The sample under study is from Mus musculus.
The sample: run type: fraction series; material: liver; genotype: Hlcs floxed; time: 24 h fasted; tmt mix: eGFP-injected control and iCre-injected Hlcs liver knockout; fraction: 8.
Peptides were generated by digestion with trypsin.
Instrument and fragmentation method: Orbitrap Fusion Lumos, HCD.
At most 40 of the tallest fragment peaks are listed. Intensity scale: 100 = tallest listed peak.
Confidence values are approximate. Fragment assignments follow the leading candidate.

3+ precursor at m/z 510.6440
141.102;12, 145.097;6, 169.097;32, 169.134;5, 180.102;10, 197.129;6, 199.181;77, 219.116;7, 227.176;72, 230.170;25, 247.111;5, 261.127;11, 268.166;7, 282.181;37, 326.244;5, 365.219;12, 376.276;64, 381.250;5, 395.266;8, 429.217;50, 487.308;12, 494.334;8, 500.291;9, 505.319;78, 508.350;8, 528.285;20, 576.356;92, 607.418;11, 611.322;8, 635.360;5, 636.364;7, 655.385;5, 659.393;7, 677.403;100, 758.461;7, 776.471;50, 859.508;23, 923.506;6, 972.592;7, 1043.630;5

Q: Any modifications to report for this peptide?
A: Yes, specifically oxidation on M7 and a TMT 6/10/11-plex tag on K12.

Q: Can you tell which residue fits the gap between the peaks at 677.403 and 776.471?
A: The gap is 99.068, which matches valine (V), residue mass 99.068.

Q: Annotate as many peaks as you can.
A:
mz,ion
376.28,y1
505.32,y2
576.36,y3
677.40,y4
776.47,y5
923.51,y6
227.18,b2
326.24,b3
494.33,b5
607.42,b6
487.31,y2-H2O
659.39,y4-H2O
758.46,y5-H2O
859.51,y6-CH4SO
972.59,y7-CH4SO
1043.63,y8-CH4SO
199.18,a2
141.10,internal PA-CO
169.10,internal PA
169.13,internal VP-CO
197.13,internal VP
219.12,internal M[+15.9949]V-CO
247.11,internal M[+15.9949]V
261.13,internal LM[+15.9949]
268.17,internal VPA
282.18,internal PAL
381.25,internal LVPA
429.22,internal PALM[+15.9949]
528.29,internal PALM[+15.9949]V
230.17,intact tag

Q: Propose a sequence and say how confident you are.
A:
* ILVPALM[+15.9949]VTAEK[+229.1629] | very high, 99%

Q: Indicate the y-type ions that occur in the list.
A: y1, y2, y3, y4, y5 and y6.

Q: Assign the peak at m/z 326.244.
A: m/z 326.244 is due to b3, that is, the first 3 residues (ILV), charge 1+.

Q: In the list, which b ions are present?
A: b2, b3, b5 and b6.

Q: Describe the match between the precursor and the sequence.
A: Against the calculated m/z of 510.6440, the error is 0.0 ppm.